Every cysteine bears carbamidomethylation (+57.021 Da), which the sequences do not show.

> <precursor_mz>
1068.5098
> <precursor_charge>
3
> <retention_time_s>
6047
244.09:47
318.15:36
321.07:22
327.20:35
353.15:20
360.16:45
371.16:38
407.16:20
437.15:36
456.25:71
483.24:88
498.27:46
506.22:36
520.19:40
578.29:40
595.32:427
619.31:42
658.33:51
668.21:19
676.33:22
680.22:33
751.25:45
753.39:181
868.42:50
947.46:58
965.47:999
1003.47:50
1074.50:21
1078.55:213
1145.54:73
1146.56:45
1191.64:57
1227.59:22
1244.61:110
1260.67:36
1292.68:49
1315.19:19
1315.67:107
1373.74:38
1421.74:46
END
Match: VINEYGPTEAAVACCFETLLPDGTPPPER
Match probability: 0.99
Modified residues: only the fixed ones; Formula: C140H215N35O47S2; Monoisotopic mass: 3202.4951 Da; Mass error: +3.9 ppm; From protein: Non-ribosomal peptide synthetase (MXAN_4296, Q1D4F2); Protein positions: 818-846; Protein's organism: Myxococcus xanthus; Measured neutral mass: 3202.508 Da; Order not fixed by the main ion series: V1-N3, P7-E9, C14-F16, G23-T24, P26-R29
Annotated peaks:
internal NE 244.09
internal YGP 318.15
internal CC 321.07
b(3) 327.20
internal PDGT 371.16
internal NEY 407.16
internal CFE 437.15
b(4) 456.25
y(9)++ 483.24
y(4) 498.27
y(5)-NH3 578.29
y(5) 595.32
b(5) 619.31
b(6)-H2O 658.33
b(6) 676.33
y(7) 753.39
y(8) 868.42
y(9)-H2O 947.46
y(9) 965.47
b(9) 1003.47
b(10) 1074.50
y(10) 1078.55
b(11) 1145.54
y(11) 1191.64
b(12)-NH3 1227.59
b(12) 1244.61
y(12) 1292.68
b(13) 1315.67
y(13) 1421.74

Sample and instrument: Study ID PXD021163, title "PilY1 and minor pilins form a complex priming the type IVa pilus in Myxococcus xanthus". Derived from Myxococcus xanthus DK 1622. Sample conditions: strain: DK1622 derivative. Peptides were generated by digestion with trypsin. Measurements were performed with Q Exactive as the instrument.